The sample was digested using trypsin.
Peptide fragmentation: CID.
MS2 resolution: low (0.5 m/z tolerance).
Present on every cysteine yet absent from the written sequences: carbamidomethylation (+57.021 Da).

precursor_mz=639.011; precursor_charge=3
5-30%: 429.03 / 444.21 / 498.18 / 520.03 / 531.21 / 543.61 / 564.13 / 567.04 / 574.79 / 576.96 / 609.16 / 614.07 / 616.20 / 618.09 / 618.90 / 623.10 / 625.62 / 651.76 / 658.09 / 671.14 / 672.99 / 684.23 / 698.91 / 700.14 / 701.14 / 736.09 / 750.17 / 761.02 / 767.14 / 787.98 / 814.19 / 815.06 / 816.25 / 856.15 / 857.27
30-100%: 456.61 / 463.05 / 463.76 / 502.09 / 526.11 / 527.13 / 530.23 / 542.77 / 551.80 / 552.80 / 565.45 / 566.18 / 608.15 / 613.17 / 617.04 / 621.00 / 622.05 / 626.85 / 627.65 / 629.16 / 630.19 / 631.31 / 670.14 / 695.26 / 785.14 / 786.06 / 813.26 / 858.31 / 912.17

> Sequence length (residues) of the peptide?
20 residues in total.

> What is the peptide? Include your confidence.
* LSSELVAIVFADGSPAGGPK [very high]

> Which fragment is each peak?
429.03 -> y5, 502.09 -> y11^2, 526.11 -> y6, 527.13 -> y6+i, 530.23 -> b10^2 or b5, 551.80 -> y12^2, 566.18 -> b11^2, 608.15 -> y13^2, 613.17 -> y7, 629.16 -> b6, 651.76 -> b13^2, 670.14 -> y8, 671.14 -> y8+i, 695.26 -> b14^2, 700.14 -> b7, 785.14 -> y9, 813.26 -> b8, 858.31 -> y18^2

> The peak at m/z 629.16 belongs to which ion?
m/z 629.16: b6, the first 6 residues (LSSELV), charge 1+.